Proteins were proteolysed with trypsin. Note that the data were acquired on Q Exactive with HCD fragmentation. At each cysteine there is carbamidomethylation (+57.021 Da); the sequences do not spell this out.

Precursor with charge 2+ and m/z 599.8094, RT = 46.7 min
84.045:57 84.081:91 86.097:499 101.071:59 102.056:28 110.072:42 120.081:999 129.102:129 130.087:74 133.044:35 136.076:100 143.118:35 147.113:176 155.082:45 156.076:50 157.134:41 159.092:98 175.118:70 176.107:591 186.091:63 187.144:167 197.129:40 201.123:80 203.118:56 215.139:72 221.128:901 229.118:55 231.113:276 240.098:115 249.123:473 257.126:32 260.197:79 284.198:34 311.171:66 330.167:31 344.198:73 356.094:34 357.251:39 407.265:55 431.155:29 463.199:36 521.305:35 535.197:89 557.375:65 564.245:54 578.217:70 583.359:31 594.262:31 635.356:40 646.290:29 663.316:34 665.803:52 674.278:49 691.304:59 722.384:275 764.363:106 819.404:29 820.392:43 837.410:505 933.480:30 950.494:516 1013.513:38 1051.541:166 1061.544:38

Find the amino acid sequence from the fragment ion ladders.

Precursor m/z 599.8094 at 2+ works out to 1197.604 Da neutral mass.

y ladder (C-terminus first), start = water + proton (19.018):
y1 147.113: +128.095 = K
y2 260.197: +113.084 = L/I
y3 407.265: +147.068 = F
y4 521.305: +114.040 = N
y5 635.356: +114.051 = N
y6 722.384: +87.028 = S
y7 837.410: +115.026 = D
y8 950.494: +113.084 = L/I
y9 1051.541: +101.047 = T
Going from the last y ion to the whole peptide (MH+): 147.07 = F

With a calculated mass of 1197.603 Da, FTLDSNNFIK is the matched peptide. Note that the steps do not separate L from I.

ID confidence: secure, 99%
Peak identities:
ion	m/z
K-NH3 immonium	84.081
L/I immonium	86.097
F immonium	120.081
y1-H2O	129.102
y1-NH3	130.087
y1	147.113
int. TL-CO	187.144
int. TL-H2O	197.129
int. LD-CO	201.123
int. TL	215.139
a2	221.128
int. LD	229.118
b2-H2O	231.113
b2	249.123
y2	260.197
int. TLD	330.167
b3-H2O	344.198
y3	407.265
int. DSNN	431.155
y4	521.305
y5	635.356
y6	722.384
y7-H2O	819.404
y7	837.410
y8	950.494
y9	1051.541